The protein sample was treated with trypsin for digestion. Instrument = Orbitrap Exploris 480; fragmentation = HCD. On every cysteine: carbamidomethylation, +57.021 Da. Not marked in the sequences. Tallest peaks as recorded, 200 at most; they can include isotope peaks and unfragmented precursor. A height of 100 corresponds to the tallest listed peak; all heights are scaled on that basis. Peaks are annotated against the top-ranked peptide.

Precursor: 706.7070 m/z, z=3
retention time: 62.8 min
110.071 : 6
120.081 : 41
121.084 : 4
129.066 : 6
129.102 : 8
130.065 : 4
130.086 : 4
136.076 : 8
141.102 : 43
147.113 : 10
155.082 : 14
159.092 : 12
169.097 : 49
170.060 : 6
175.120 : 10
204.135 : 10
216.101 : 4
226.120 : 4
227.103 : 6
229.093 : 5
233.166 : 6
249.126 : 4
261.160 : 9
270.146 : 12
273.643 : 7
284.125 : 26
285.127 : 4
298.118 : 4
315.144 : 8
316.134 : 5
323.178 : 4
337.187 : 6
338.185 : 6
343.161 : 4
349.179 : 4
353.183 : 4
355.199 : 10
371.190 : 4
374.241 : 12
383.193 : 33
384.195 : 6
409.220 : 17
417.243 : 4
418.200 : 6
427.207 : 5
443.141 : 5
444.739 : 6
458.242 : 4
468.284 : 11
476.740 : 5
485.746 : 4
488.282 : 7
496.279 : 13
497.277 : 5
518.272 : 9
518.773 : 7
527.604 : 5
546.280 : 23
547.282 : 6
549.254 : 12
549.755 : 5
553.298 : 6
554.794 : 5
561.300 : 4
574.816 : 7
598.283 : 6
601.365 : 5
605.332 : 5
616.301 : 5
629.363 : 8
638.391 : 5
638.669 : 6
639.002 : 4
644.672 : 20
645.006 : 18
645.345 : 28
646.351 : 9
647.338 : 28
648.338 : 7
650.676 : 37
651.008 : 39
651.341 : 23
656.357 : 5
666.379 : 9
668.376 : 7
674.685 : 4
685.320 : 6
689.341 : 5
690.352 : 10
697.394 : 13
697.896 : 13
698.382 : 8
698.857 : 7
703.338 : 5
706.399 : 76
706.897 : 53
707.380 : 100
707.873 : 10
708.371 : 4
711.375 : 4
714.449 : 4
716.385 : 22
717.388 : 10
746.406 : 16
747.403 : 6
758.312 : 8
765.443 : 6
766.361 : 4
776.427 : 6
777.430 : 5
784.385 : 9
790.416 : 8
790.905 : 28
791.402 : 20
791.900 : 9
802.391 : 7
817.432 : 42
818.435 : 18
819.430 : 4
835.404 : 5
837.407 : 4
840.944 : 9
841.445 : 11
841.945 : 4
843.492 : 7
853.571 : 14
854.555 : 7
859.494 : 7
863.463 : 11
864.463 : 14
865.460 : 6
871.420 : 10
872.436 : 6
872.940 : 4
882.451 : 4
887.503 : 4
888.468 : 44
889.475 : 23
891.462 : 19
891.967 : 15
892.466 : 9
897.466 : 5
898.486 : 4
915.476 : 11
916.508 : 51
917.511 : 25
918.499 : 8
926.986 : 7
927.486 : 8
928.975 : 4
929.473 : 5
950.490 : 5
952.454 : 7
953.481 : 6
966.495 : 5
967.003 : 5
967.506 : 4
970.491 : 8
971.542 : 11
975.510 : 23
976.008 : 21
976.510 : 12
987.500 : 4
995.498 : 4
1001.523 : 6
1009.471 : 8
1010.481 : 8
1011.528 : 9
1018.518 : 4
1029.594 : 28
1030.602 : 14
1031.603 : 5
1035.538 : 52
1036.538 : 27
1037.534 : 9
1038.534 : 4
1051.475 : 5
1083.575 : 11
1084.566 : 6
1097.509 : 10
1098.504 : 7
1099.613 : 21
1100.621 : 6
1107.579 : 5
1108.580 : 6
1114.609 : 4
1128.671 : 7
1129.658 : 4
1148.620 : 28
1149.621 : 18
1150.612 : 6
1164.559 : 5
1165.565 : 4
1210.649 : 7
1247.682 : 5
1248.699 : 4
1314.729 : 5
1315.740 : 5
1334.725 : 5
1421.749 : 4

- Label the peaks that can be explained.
  175.120 (y1 +R); 338.185 (y2 +Y); 409.220 (y3 +A); 546.280 (y4 +H); 273.643 (y4^2); 645.345 (y5 +V); 323.178 (y5^2); 716.385 (y6 +A); 817.432 (y7 +T); 888.468 (y8 +A); 444.739 (y8^2); 1035.538 (y9 +F); 518.272 (y9^2); 1148.620 (y10 +L); 574.816 (y10^2); 1247.682 (y11 +V); 1334.725 (y12 +S); 1421.749 (y13 +S); 711.375 (y13^2); 790.416 (y15^2 +GT); 840.944 (y16^2 +T); 891.462 (y17^2 +T); 926.986 (y18^2 +A); 975.510 (y19^2 +P); 650.676 (y19^3); 169.097 (b2 +PA); 337.187 (b4 +PA); 784.385 (b9); 871.420 (b10 +S); 970.491 (b11 +V); 1083.575 (b12 +L); 1018.518 (y9-NH3); 882.451 (y17-H2O^2); 966.495 (y19-H2O^2); 141.102 (a2); 233.166 (internal-LF-CO); 261.160 (internal-LF); 270.146 (internal-PAT); 371.190 (internal-PATT); 110.071 (H immonium); 120.081 (F immonium); 136.076 (Y immonium); 121.084 (F immonium iso1); 518.773 (y9^2 iso1); 547.282 (y4 iso1); 646.351 (y5 iso1); 651.008 (y19^3 iso1); 651.341 (y19^3 iso2); 717.388 (y6 iso1); 818.435 (y7 iso1); 841.445 (y16^2 iso1); 841.945 (y16^2 iso2); 889.475 (y8 iso1); 891.967 (y17^2 iso1); 892.466 (y17^2 iso2); 927.486 (y18^2 iso1); 967.003 (y19-H2O^2 iso1); 967.506 (y19-H2O^2 iso2); 976.008 (y19^2 iso1); 976.510 (y19^2 iso2); 1036.538 (y9 iso1); 1037.534 (y9 iso2); 1038.534 (y9 iso3); 1149.621 (y10 iso1)

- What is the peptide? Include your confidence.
  PAPATTGTSSVLFATAVHAYR, 99%